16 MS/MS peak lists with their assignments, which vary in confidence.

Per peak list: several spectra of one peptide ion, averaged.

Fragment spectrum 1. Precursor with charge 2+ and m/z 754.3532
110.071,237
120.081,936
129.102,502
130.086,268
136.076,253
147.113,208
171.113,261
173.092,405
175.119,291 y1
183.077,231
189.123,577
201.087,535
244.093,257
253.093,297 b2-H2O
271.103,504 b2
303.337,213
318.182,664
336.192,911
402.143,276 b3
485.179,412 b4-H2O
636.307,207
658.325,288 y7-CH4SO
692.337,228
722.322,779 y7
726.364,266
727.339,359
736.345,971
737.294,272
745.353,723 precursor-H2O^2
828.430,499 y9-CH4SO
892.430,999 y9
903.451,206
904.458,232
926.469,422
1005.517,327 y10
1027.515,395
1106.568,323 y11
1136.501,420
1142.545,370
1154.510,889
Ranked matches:
1) [Acetyl]-NNMTIGIGAGQM[Oxidation]SR, 90%
Order not fixed by the main ion series: N1-N2, G6-I7, G8-S13

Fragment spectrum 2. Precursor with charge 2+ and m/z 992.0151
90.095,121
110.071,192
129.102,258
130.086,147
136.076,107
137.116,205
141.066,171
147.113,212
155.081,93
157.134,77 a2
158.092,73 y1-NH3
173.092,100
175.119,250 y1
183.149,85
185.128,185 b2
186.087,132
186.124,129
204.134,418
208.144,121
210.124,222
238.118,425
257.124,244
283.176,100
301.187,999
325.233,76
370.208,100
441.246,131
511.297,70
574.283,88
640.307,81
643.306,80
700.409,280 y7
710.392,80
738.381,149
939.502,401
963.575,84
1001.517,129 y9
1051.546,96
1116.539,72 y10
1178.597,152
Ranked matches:
1) LALM[Carbamidomethyl]PQRDWDVNAAAVR, 90%
Order not fixed by the main ion series: L1-A2, L3-R7, W9-D10, V11-V16

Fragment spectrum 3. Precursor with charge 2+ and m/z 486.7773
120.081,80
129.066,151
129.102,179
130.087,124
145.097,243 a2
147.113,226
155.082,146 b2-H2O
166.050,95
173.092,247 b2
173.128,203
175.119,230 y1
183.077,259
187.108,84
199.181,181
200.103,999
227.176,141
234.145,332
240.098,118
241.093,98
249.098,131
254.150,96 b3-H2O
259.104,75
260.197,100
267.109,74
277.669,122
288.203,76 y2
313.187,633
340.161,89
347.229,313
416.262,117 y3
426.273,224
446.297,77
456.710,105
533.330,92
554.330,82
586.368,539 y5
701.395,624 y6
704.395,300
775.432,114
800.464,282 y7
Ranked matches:
1) ATVDGIQLR, 99%
Order not fixed by the main ion series: A1-T2, G5-I6

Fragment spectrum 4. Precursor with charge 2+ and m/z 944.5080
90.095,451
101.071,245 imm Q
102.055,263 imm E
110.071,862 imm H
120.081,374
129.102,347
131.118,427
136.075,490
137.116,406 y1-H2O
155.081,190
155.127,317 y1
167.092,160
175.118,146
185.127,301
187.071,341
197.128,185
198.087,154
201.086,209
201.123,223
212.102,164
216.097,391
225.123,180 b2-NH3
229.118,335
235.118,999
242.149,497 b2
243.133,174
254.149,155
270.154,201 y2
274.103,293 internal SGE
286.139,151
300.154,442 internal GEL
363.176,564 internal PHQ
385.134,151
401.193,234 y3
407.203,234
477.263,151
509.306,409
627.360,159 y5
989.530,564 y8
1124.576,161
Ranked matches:
1) IQSGELSAIPHQLIMDK[Label:13C(6)15N(2)], 90%
Order not fixed by the main ion series: I1-Q2, S3-I9, P10-Q12

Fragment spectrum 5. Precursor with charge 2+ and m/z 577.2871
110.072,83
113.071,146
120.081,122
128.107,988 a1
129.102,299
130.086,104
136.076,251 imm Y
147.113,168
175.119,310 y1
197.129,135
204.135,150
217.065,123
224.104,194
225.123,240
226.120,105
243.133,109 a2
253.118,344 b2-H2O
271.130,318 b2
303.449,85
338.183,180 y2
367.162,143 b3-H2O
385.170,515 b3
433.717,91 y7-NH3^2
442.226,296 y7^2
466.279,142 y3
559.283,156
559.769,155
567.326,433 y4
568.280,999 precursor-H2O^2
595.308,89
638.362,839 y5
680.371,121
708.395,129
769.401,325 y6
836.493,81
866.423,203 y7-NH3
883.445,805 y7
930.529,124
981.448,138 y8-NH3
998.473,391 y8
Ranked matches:
1) [Acetyl]-LDNMATKYR, 99%
Order not fixed by the main ion series: none

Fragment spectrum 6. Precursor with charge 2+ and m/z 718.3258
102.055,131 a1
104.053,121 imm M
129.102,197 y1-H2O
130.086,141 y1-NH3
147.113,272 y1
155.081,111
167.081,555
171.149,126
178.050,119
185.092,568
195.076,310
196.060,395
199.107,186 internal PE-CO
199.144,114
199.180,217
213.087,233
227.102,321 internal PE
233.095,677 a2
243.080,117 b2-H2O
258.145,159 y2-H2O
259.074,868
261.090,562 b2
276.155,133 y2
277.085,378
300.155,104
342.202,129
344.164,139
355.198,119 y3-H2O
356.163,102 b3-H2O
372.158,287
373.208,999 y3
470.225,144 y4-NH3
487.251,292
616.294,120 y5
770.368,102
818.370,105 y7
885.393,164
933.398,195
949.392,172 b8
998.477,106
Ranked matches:
1) EMLLD[Oxidation]AMENPEK, 99%
Order not fixed by the main ion series: E1-M2, L3-D5, A6-M7

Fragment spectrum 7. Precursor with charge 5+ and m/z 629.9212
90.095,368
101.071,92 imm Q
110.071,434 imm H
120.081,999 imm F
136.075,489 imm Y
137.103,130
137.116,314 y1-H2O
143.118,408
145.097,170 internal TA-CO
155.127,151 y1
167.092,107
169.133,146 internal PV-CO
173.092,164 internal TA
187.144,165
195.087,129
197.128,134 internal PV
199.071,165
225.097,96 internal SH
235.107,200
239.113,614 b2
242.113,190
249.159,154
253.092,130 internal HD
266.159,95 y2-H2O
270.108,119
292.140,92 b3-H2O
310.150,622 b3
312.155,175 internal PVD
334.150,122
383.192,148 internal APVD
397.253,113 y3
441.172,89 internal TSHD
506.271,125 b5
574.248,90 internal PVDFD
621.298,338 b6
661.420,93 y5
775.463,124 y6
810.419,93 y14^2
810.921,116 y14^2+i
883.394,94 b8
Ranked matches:
1) THAPVDFDTAVASTITSHDAGYINK[Label:13C(6)15N(2)]QLEK[Label:13C(6)15N(2)], 90%
Order not fixed by the main ion series: T1-H2, P4-V5, F7-D8, T9-I15, T16-I23, K25-Q26, L27-E28

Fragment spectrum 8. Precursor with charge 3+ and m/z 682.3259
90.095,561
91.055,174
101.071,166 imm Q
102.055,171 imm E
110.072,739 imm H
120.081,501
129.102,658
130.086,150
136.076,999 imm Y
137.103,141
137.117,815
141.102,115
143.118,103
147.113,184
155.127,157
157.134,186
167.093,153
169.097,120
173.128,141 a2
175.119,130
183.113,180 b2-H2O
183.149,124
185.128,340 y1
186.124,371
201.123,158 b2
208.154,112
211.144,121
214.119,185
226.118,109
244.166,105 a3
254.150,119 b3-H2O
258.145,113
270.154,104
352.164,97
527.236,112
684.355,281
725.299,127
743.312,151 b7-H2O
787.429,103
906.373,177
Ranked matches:
1) LSALC[Carbamidomethyl]SEGAHDQVYETVR[Label:13C(6)15N(4)], 60%

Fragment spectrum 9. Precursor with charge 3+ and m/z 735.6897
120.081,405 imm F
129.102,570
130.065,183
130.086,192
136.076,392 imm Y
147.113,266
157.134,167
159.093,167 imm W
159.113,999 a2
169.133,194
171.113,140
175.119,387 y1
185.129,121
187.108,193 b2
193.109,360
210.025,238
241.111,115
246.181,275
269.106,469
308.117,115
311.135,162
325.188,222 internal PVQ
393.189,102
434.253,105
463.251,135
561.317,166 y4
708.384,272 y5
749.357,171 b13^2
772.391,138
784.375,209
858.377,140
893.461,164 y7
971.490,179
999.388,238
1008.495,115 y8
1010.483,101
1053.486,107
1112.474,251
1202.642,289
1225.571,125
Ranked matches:
1) SVPVQHPMY[Nitro]IDGQFVTWR, 90%
Order not fixed by the main ion series: S1-V2, P3-I10, G12-Q13, V15-W17

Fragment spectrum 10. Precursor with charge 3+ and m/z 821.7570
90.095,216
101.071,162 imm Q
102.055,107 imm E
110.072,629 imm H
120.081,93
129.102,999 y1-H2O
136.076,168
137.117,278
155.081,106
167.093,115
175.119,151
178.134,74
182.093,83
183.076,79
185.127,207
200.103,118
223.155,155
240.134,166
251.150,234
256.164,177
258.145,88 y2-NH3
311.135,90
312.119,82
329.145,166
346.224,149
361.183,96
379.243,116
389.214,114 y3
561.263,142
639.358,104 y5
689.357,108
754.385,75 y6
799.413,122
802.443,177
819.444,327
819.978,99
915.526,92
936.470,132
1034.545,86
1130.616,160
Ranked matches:
1) KSADDSVSAQEK[Label:13C(6)15N(2)]QTLIDHLNQK, 60%

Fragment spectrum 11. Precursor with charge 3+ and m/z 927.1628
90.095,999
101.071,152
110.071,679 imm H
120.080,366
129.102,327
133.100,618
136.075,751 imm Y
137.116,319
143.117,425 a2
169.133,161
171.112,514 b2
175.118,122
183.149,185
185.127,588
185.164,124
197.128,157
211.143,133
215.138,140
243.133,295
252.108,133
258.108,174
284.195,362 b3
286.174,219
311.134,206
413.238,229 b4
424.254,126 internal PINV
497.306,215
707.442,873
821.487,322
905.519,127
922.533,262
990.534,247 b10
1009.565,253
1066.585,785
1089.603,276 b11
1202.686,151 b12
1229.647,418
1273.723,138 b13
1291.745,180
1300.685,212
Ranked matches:
1) AVLEVAGVHNVLAK[Carboxy]AYGSTNPINVVR[Carboxy], 90%
Order not fixed by the main ion series: A1-V2, V5-N10, K14-R26

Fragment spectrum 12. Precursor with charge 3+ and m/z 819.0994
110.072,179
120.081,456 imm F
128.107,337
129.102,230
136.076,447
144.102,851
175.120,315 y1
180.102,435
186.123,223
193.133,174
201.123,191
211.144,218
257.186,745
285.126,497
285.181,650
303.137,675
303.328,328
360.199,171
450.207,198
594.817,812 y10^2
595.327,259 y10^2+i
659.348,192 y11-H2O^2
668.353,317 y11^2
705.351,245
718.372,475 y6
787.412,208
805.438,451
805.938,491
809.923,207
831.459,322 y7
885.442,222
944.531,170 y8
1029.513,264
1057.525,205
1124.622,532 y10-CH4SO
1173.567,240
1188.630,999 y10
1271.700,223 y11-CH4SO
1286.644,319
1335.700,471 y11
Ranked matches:
1) ASAF[Nitro]GKLRIMFPM[Oxidation]IISVEEVR, 90%
Order not fixed by the main ion series: A1-M10, P12-M13, S16-V20

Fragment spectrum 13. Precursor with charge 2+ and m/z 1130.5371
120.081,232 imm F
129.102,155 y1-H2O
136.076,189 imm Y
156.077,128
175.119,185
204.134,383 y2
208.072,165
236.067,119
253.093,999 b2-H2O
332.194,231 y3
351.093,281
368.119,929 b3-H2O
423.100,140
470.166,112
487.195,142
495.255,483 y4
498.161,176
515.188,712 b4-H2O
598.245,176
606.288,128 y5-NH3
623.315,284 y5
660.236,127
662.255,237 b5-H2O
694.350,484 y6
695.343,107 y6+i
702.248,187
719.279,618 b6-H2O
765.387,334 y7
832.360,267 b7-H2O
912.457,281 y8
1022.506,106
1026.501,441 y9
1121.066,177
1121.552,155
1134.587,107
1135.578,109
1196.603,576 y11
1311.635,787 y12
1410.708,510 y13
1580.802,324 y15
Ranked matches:
1) [Acetyl]-NNDFFGLVDGLNFAAQYQGK, 99%
Order not fixed by the main ion series: N1-F5, G6-L7, G10-L11, G19-K20

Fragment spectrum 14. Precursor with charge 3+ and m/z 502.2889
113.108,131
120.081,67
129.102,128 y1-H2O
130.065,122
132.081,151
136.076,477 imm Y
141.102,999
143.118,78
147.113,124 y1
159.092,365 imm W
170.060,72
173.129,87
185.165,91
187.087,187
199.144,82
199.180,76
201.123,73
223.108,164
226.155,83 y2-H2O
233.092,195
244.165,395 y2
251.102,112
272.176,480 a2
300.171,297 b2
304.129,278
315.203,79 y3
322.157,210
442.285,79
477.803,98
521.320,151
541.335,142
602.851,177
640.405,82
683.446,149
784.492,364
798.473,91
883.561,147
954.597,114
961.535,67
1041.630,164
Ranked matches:
1) IWYSAVTGK[Propionamide]IAPK, 90%
Order not fixed by the main ion series: I1-W2, Y3-I10

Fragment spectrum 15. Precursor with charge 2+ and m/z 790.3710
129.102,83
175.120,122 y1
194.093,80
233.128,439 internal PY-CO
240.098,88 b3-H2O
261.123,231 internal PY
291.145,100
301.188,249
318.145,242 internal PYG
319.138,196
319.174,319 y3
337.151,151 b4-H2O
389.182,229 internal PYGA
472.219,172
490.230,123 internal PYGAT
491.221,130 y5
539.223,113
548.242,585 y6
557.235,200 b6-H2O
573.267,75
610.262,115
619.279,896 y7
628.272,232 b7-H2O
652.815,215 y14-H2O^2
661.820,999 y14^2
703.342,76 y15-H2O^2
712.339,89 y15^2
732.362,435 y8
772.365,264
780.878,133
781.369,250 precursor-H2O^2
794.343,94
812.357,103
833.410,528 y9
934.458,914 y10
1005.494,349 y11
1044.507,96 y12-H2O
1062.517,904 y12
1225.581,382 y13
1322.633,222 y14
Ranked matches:
1) [Acetyl]-GGTPYGATTIAGGDGSR, 99%
Order not fixed by the main ion series: G1-G2, G13-D14, G15-S16

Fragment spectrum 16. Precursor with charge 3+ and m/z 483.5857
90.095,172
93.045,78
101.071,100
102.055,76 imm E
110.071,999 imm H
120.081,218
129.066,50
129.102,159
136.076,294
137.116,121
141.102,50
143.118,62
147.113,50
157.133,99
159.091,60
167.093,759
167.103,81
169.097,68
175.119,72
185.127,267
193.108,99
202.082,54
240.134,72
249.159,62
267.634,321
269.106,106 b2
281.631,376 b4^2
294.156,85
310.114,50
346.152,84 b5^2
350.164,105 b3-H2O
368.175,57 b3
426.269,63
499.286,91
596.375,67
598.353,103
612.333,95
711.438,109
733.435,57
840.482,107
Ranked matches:
1) HMVH[Carbamidomethyl]ELVSNLR[Carbamidomethyl], 85%
Order not fixed by the main ion series: H1-M2, L6-R11

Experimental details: The sample was sourced from Escherichia coli. How were the ions fragmented? By HCD.